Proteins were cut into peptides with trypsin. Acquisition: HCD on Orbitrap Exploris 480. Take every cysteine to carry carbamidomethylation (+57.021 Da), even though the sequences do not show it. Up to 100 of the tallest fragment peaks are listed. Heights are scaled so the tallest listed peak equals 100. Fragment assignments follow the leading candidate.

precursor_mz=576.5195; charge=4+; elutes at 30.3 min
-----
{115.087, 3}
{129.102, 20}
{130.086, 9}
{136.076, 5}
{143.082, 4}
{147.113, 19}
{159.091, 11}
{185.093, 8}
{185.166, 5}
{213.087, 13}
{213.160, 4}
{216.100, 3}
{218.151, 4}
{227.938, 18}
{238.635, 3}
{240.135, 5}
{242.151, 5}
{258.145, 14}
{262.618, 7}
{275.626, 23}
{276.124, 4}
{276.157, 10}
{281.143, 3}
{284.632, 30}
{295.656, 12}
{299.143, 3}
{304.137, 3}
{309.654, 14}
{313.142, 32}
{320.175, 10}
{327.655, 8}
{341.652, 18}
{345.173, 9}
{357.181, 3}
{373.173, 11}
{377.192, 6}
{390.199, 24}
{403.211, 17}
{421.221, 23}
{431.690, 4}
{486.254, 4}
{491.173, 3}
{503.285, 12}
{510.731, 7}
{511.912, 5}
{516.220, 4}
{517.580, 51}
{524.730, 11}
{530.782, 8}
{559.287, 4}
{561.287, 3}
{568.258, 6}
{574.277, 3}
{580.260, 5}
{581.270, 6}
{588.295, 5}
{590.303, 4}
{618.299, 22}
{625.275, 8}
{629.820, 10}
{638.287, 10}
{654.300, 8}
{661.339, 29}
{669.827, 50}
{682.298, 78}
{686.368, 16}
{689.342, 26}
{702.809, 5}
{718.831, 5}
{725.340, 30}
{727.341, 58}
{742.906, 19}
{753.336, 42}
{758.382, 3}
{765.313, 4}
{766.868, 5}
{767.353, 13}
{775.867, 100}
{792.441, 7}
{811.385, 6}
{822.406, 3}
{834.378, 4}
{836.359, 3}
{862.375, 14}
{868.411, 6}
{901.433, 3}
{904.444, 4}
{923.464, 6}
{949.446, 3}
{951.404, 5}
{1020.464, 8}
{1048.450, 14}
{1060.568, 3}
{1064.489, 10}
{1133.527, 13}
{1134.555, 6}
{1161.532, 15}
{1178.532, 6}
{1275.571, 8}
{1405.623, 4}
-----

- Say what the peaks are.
  147.113 [y1+]; 276.157 [y2+]; 390.199 [y3+]; 503.285 [y4+]; 530.782 [y8++]; 588.295 [y9++]; 669.827 [y10++]; 727.341 [y11++]; 775.867 [y12++]; 517.580 [y12+++]; 811.385 [y13++]; 868.411 [y15++]; 320.175 [b2+]; 421.221 [b3+]; 568.258 [b4+]; 284.632 [b4++]; 625.275 [b5+]; 313.142 [b5++]; 682.298 [b6+]; 341.652 [b6++]; 753.336 [b7+]; 129.102 [y1-H2O+]; 130.086 [y1-NH3+]; 258.145 [y2-H2O+]; 373.173 [y3-NH3+]; 486.254 [y4-NH3+]; 718.831 [y11-NH3++]; 766.868 [y12-H2O++]; 767.353 [y12-NH3++]; 403.211 [b3-H2O+]; 275.626 [b4-H2O++]; 304.137 [b5-H2O++]; 618.299 [b6-CH4SO+]; 689.342 [b7-CH4SO+]; 1064.489 [b10-CH4SO+]; 654.300 [a6+]; 725.340 [a7+]; 185.093 [int. PD-CO]; 213.087 [int. PD]; 216.100 [int. SQ]; 136.076 [imm(Y)]; 159.091 [imm(W)]

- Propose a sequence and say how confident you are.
  RYTM(ox)GGAPDYDRSQWLNEK
ID confidence: 99%

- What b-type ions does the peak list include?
  b2, b3, b4, b5, b6 and b7.

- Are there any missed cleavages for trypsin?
  2 left uncut: after R1 and R12.